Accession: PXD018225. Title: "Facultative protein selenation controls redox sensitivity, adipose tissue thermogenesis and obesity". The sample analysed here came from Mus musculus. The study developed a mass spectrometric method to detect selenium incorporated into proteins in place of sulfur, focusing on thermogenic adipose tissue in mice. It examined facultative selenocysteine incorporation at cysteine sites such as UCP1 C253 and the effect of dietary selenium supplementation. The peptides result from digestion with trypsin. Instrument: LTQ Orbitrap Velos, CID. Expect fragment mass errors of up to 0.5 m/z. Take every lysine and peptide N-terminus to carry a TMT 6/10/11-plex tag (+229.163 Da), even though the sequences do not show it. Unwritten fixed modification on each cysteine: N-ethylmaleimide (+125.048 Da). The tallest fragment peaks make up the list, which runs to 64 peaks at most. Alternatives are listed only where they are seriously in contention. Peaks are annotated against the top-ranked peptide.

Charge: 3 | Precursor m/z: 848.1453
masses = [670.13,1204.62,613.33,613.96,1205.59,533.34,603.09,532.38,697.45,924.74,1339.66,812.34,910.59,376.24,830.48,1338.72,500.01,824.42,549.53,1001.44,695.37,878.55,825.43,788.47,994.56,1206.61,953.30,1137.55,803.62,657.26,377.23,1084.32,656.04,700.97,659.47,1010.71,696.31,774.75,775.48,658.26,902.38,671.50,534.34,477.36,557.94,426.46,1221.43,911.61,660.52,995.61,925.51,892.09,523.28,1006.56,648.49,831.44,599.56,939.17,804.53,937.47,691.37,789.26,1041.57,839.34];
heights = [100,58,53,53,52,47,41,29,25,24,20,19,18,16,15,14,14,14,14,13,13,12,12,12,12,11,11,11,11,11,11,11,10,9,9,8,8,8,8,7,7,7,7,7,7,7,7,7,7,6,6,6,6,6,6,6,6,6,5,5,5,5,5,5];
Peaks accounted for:
y1	376.24
y2	523.28
y4	695.37
y5	824.42
y6	937.47
y7	994.56
y9	1204.62
y9^2	603.09
y10^2	659.47
b6^2	426.46
b7^2	500.01
b8^2	549.53
b9^2	613.33
b10	1338.72
b10^2	670.13
b13^2	803.62
b15^2	924.74
b16^2	953.30
b17^2	1010.71
b18^2	1084.32
b4-H2O	691.37
b17-H2O^2	1001.44
y7 iso1	995.61
y9 iso1	1205.59
Best hit: LNHN[Deamidated]AAFVQIPIGLEGDFK
Match probability: 50%
Could also be: LN[Deamidated]HNAAFVQIPIGLEGDFK - 40%
Too few site-determining ions to place the modification firmly.
Source protein: Elongation factor G, mitochondrial (Gfm1, Q8K0D5)
Protein's organism: Mus musculus
Neutral mass: 2541.414 Da